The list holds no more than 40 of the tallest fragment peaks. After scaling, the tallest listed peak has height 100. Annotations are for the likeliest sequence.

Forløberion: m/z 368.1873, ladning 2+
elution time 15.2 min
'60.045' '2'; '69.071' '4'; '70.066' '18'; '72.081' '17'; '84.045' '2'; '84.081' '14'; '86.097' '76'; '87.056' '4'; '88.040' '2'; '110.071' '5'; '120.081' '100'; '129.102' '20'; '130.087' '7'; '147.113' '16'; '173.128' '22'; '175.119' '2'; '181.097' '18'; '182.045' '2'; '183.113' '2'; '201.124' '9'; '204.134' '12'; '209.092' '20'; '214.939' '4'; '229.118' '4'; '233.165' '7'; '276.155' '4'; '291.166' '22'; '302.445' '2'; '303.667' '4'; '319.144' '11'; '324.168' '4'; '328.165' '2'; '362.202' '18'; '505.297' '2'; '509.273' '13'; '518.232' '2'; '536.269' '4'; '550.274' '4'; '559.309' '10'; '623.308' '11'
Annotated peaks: 147.113 (y(1)) | 204.134 (y(2)) | 291.166 (y(3)) | 362.202 (y(4)) | 509.273 (y(5)) | 303.667 (y(6)^2) | 129.102 (y(1)-H2O) | 130.087 (y(1)-NH3) | 209.092 (b(2)-H2O) | 60.045 (immonium S) | 70.066 (immonium P) | 84.045 (immonium E-H2O) | 84.081 (immonium K-NH3) | 120.081 (immonium F)
Proposed peptide: EPFASGK
Posterior probability: 99%
Modified residues: none
Elemental formula: C33H50N8O11
Calculated mass: 734.3599 Da
Mass error: +0.2 ppm
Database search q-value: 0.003
Precursor neutral mass: 734.360 Da
Specificity: one end was not made by the enzyme

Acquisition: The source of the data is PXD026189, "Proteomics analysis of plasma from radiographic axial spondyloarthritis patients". The sample was sourced from Homo sapiens. Sample details: material: depleted plasma; treatment: adalimumab; clinical group: axial spondyloarthritis, non-responder. The enzyme used for digestion was trypsin. Measurements were performed with Q Exactive HF as the instrument.